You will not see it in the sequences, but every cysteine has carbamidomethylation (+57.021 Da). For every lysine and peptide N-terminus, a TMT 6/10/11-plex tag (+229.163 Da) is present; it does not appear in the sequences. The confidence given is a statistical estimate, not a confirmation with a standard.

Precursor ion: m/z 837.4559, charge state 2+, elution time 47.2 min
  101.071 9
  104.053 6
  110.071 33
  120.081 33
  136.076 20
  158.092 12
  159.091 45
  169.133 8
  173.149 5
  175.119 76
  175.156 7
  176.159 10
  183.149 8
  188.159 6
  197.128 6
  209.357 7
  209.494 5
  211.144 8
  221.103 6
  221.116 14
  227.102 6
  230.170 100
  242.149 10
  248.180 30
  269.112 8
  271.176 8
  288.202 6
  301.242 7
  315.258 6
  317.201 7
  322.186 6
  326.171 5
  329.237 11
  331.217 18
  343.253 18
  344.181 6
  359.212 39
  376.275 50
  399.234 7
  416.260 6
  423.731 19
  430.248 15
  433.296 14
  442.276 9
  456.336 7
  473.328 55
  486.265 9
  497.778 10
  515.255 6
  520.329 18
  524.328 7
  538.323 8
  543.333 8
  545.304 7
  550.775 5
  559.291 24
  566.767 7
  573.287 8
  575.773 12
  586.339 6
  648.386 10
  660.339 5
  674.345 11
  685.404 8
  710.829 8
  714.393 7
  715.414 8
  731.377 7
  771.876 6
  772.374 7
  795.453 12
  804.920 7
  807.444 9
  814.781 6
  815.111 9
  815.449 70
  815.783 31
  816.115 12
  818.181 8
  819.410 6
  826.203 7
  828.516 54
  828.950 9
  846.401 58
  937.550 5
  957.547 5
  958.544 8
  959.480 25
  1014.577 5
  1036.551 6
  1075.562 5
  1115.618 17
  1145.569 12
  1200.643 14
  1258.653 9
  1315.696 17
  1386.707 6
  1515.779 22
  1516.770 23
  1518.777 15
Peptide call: EAETADLWLQIR
Posterior probability: 99%
Close rivals: none close
PTMs: only the fixed ones; Calculated mass: 1672.8987 Da; Mass error: -0.9 ppm; Explained intensity: 40%; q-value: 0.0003; Neutral mass: 1672.897 Da; Residues the ladder does not order: none
Assigned peaks:
175.119,y1
288.202,y2
416.260,y3
715.414,y5
828.516,y6
1014.577,y8
1115.618,y9
1315.696,y11
359.212,b1
430.248,b2
559.291,b3
660.339,b4
731.377,b5
846.401,b6
959.480,b7
1145.569,b8
1258.653,b9
1386.707,b10
158.092,y1-NH3
271.176,y2-NH3
399.234,y3-NH3
331.217,a1
828.950,precursor-NH3^2
101.071,immonium Q
159.091,immonium W
230.170,cleaved tag

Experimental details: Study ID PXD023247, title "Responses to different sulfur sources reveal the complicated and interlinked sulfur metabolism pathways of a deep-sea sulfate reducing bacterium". The sample comes from Oceanidesulfovibrio marinus. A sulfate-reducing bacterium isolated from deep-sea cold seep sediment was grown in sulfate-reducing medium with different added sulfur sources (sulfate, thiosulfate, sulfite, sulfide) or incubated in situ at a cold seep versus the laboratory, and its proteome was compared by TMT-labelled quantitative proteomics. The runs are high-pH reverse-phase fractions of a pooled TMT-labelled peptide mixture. Experimental condition: run type: fraction series; strain: CS1; material: cells. The digest was prepared with trypsin. Recorded with HCD fragmentation (instrument: Q Exactive Plus).